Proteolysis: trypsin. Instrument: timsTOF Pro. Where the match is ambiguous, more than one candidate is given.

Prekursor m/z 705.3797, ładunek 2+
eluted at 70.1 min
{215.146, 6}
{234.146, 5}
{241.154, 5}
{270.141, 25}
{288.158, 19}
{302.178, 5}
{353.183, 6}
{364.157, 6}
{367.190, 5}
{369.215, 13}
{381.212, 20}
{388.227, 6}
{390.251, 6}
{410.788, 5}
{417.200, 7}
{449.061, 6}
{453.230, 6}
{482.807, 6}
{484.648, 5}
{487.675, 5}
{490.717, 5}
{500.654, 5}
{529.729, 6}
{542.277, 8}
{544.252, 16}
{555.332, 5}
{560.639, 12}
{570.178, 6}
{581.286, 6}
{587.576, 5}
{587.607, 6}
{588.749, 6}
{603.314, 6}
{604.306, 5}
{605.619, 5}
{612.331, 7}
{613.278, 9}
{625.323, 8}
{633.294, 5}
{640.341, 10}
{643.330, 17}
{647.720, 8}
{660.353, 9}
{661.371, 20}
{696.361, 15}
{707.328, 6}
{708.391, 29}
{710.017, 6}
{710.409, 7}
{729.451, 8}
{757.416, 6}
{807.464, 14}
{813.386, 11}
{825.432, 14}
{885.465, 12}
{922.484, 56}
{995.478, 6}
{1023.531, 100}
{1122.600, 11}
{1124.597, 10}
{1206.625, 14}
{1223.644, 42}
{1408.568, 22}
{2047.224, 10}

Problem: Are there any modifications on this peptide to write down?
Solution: No modifications to list.

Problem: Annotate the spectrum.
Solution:
234.146	y2
381.212	y3
708.391	y6
807.464	y7
922.484	y8
1023.531	y9
1122.600	y10
1223.644	y11
612.331	y11^2
288.158	b3
453.230	y8-17^2
1206.625	y11-17
603.314	y11-18^2
270.141	b3-18
369.215	b4-18
696.361	parent-18^2
417.200	int. TVTD

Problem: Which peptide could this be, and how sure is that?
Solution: SVTVTDVDIVFSK
P(correct): 0.99

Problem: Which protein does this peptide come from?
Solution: Tubulin polymerization-promoting protein (TPPP, Q27957), residues 89 to 101.

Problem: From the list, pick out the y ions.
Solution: y2, y3, y6, y7, y8, y9, y10 and y11.

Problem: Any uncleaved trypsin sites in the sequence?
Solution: Missed cleavages: none.